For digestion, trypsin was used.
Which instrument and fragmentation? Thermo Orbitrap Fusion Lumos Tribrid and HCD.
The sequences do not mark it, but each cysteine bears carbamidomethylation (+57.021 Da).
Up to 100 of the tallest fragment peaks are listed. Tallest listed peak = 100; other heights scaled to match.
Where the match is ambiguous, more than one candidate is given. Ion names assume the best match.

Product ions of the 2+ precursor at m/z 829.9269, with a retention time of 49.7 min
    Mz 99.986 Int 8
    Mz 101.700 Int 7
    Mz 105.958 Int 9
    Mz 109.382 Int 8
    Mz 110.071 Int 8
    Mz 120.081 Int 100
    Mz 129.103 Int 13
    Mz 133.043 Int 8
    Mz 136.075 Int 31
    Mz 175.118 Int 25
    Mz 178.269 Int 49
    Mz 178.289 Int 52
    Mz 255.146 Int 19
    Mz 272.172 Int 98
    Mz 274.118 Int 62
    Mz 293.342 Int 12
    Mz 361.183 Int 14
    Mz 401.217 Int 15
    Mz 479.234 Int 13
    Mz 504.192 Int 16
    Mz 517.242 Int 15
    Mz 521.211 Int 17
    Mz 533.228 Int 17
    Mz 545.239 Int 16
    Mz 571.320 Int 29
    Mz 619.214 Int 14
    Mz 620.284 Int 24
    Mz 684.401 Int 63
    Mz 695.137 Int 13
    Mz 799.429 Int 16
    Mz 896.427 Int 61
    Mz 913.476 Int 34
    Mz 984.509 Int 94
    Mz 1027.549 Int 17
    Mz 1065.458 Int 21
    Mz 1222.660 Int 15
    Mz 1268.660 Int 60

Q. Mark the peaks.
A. {"120.081": "imm F", "175.118": "y1", "255.146": "y2-NH3", "272.172": "y2", "274.118": "b3-H2O", "401.217": "y3", "545.239": "b6-NH3", "571.320": "y5", "684.401": "y6", "799.429": "y7", "913.476": "y8", "984.509": "y9", "1268.660": "y12"}

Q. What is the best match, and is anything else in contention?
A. GSFVGNIANDLGLEPR (99%)

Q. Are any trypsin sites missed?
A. None.